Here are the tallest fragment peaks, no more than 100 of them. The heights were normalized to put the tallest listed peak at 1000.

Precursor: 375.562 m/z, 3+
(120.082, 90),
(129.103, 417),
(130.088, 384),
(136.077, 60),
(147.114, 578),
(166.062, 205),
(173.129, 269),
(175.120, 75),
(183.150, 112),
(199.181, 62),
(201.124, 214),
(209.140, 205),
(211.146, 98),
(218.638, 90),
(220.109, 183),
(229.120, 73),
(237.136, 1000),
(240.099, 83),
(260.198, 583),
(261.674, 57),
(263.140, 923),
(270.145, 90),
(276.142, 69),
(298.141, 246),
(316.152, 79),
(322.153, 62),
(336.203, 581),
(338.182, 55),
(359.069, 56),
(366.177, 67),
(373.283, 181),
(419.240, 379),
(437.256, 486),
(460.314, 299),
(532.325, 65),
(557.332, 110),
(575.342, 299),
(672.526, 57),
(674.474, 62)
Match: VHVTLDSLLK - 99%
Elemental formula: C51H89N13O15; Backbone bonds with an ion: 8 of 9; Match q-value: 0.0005; Stretches of unproven order: V1-H2
Explained peaks: 129.103 y1-H2O, 130.088 y1-NH3, 147.114 y1, 173.129 VT-CO internal, 201.124 VT internal, 209.140 a2, 229.120 LD internal, 237.136 b2, 260.198 y2, 298.141 LDS-H2O internal, 316.152 LDS internal, 336.203 b3, 338.182 HVT internal, 373.283 y3, 419.240 b4-H2O, 437.256 b4, 460.314 y4, 532.325 b5-H2O, 557.332 y5-H2O, 575.342 y5

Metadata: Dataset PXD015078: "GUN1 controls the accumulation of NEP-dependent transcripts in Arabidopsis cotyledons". Derived from Arabidopsis thaliana. Recorded for this sample: strain: Col-0; genotype: wild type; material: seedlings (cotyledons); treatment: lincomycin; time: 6 days after sowing; extract: soluble protein fraction. The proteins had been digested by trypsin. MS used: Q Exactive.